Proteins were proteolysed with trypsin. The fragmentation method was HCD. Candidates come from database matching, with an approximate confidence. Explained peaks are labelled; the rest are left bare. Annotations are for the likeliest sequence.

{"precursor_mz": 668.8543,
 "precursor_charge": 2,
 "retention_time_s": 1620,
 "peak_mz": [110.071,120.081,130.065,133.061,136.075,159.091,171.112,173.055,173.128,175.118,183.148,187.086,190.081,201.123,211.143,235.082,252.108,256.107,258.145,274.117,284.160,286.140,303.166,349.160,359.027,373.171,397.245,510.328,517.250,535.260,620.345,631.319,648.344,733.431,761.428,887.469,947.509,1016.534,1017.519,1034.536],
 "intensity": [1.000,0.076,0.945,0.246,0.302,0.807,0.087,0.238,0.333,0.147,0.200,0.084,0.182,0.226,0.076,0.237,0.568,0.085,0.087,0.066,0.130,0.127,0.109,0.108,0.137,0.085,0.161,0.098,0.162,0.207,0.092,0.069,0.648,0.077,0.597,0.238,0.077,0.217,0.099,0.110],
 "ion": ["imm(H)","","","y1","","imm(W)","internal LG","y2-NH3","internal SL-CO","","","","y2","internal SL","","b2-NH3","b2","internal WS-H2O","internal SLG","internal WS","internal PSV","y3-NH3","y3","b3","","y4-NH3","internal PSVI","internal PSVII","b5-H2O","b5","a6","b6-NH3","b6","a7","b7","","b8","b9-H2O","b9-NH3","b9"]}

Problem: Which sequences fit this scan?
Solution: {"NHPSVIIWSLGN": "near certain"}

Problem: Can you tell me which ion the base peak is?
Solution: m/z 110.071 is assigned as imm(H), that is, the immonium ion of histidine.